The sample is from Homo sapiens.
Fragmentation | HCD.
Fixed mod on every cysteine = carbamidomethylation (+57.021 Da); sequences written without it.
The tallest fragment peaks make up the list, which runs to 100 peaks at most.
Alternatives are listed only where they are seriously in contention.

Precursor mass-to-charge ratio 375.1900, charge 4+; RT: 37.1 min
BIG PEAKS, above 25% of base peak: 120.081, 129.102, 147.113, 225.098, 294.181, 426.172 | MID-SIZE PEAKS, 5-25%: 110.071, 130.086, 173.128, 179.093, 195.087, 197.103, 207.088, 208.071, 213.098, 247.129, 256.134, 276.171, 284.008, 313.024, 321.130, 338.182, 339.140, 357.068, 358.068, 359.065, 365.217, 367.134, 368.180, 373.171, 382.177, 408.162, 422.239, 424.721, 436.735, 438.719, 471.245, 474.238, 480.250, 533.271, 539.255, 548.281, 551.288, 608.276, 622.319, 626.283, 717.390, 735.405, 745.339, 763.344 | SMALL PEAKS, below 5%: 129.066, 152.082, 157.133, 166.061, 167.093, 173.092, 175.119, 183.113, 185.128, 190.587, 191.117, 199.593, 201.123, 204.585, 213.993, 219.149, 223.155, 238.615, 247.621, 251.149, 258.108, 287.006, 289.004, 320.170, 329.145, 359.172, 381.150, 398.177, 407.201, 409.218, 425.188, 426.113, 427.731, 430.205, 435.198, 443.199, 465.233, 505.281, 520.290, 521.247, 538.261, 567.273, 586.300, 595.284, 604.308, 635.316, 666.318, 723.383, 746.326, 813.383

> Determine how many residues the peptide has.
14 residues.

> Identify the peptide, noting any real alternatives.
  SHNSISHIAEGAFK	0.99

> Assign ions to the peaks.
147.113 [y1]; 294.181 [y2]; 365.217 [y3]; 183.113 [y3^2]; 422.239 [y4]; 622.319 [y6]; 735.405 [y7]; 436.735 [y8^2]; 480.250 [y9^2]; 225.098 [b2]; 339.140 [b3]; 426.172 [b4]; 539.255 [b5]; 626.283 [b6]; 763.344 [b7]; 382.177 [b7^2]; 438.719 [b8^2]; 474.238 [b9^2]; 567.273 [b11^2]; 129.102 [y1-H2O]; 130.086 [y1-NH3]; 276.171 [y2-H2O]; 533.271 [y5-H2O]; 604.308 [y6-H2O]; 717.390 [y7-H2O]; 427.731 [y8-H2O^2]; 471.245 [y9-H2O^2]; 207.088 [b2-H2O]; 321.130 [b3-H2O]; 408.162 [b4-H2O]; 204.585 [b4-H2O^2]; 521.247 [b5-H2O]; 608.276 [b6-H2O]; 745.339 [b7-H2O]; 746.326 [b7-NH3]; 373.171 [b7-H2O^2]; 430.205 [b8-NH3^2]; 465.233 [b9-H2O^2]; 197.103 [a2]; 398.177 [a4]; 129.066 [internal GA]; 157.133 [internal IA-CO]; 173.128 [internal SI-CO]; 185.128 [internal IA]; 201.123 [internal SI]; 223.155 [internal HI-CO]; 251.149 [internal HI]; 258.108 [internal AEG]; 320.170 [internal ISH-H2O]; 329.145 [internal AEGA]; 338.182 [internal ISH]; 409.218 [internal SHIA]; 110.071 [imm(H)]; 120.081 [imm(F)]

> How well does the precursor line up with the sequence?
Using the theoretical m/z of 375.1916, one obtains an error of -4.2 ppm.

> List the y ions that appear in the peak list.
y1, y2, y3, y4, y6, y7, y8 and y9.

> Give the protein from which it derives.
Leucine-rich repeats and immunoglobulin-like domains protein 1 (LRIG1, Q96JA1), residues 339 to 352.

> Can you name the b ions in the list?
b2, b3, b4, b5, b6, b7, b8, b9 and b11.